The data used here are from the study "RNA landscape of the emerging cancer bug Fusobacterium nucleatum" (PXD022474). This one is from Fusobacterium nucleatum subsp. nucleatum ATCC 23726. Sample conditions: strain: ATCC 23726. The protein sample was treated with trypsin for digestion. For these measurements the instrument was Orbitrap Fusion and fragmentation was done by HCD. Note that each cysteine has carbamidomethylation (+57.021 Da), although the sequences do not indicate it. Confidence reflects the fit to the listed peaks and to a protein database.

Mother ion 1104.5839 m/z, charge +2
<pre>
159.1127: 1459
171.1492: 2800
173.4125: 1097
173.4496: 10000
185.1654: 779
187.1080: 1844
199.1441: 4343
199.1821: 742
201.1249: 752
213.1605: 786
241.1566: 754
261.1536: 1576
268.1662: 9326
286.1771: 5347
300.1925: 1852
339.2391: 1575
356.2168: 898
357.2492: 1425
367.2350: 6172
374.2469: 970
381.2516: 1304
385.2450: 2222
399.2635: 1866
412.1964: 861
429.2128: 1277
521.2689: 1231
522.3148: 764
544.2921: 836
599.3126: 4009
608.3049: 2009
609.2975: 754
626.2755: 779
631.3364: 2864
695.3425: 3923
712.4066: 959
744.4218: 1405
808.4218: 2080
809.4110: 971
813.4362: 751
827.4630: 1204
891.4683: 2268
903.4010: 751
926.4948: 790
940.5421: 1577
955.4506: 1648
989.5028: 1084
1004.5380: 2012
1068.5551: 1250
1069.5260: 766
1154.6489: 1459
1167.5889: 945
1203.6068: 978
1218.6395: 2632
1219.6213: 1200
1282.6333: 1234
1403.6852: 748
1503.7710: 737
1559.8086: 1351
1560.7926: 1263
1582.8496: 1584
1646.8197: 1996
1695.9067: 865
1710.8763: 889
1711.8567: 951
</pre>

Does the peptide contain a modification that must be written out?
Yes. What should be reported: oxidation on M14 and oxidation on M18.

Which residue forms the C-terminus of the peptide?
Lysine (K).

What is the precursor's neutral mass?
The m/z less the proton mass (1.00728), all multiplied by 2, is 2207.153 Da.

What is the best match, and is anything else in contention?
VVSVISGGNIDVLM[+15.9949]ISSM[+15.9949]INK
Certainty: very strong

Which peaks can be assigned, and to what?
int VS-28: 159.1127
a2: 171.1492
int VI-28: 185.1654
int VS: 187.1080
b2: 199.1441
int IS: 201.1249
int VI: 213.1605
y2: 261.1536
b3-18: 268.1662
b3: 286.1771
int SVI: 300.1925
a4: 357.2492
b4-18: 367.2350
y3: 374.2469
b4: 385.2450
y4: 521.2689
y5: 608.3049
y6-64: 631.3364
y6: 695.3425
y7-64: 744.4218
y7: 808.4218
b9: 813.4362
y8: 955.4506
y9-64: 1004.5380
y9: 1068.5551
y10: 1167.5889
y11-64: 1218.6395
y11: 1282.6333
y15-64: 1559.8086
b16-18: 1582.8496

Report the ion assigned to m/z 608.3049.
m/z: 608.3049 | Ion: y5 | Description: the last 5 residues (SMINK), charge 1+

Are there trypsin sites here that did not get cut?
None.

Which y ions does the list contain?
y2, y3, y4, y5, y6, y7, y8, y9, y10 and y11.